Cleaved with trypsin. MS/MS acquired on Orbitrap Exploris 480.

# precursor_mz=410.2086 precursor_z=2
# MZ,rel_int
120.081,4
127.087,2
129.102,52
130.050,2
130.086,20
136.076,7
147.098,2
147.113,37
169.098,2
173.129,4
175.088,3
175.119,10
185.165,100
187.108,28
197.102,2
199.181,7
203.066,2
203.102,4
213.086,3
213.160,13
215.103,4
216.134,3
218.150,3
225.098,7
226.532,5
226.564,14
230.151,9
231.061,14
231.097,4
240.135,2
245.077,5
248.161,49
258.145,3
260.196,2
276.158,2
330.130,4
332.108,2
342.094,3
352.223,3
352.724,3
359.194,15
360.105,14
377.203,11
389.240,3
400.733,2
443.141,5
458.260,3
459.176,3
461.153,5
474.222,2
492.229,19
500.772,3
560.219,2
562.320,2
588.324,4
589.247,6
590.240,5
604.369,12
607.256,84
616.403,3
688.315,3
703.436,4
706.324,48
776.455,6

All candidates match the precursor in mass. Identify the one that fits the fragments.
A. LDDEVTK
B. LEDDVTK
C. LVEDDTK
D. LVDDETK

Answer: D

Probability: 99%
Fragment matches: 185.165 a2 | 607.256 y5 | 129.102 y1-H2O | 248.161 y2 | 706.324 y6 | 147.113 y1 | 187.108 int. VD-CO | 130.086 y1-NH3 | 492.229 y4 | 359.194 y3-H2O | 360.105 int. DDE | 231.061 int. DD | 213.160 b2 | 377.203 y3 | 230.151 y2-H2O | 589.247 y5-H2O | 461.153 int. DDET | 245.077 int. DE | 231.097 int. ET | 215.103 int. VD | 203.102 int. ET-CO | 330.130 int. VDD | 342.094 int. DDE-H2O | 213.086 int. ET-H2O | 688.315 y6-H2O | 474.222 y4-H2O | 203.066 int. DD-CO